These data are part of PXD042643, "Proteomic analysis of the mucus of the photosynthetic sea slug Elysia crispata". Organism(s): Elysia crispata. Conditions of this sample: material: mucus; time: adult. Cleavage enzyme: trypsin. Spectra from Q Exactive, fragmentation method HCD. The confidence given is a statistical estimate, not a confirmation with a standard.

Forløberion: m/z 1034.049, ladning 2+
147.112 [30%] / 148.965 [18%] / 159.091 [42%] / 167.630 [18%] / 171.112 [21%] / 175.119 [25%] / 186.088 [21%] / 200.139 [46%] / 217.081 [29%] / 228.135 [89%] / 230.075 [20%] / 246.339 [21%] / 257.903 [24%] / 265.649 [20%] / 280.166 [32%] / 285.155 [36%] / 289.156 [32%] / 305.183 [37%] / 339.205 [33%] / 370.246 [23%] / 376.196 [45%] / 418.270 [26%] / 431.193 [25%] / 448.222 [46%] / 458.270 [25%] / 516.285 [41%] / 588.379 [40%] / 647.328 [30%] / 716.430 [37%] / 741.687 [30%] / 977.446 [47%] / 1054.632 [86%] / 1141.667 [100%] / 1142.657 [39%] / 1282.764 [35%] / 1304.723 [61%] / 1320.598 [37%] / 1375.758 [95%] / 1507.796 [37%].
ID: YGINLMAYSPLQQGLLTGK [high, 99%]
Modifications: none | Molecular formula: C94H151N23O27S | Calculated mass: 2066.0870 Da | Explained intensity: 44% | Backbone bonds with an ion: 10 of 18 | Organism: Elysia crispata | Precursor neutral mass: 2066.083 Da
Annotation:
- y1, 147.112
- internal-GIN, 285.155
- y3, 305.183
- internal-PLQ, 339.205
- y4, 418.270
- b4-17, 431.193
- b4, 448.222
- y6, 588.379
- y7, 716.430
- y10, 1054.632
- y11, 1141.667
- y12, 1304.723
- y13, 1375.758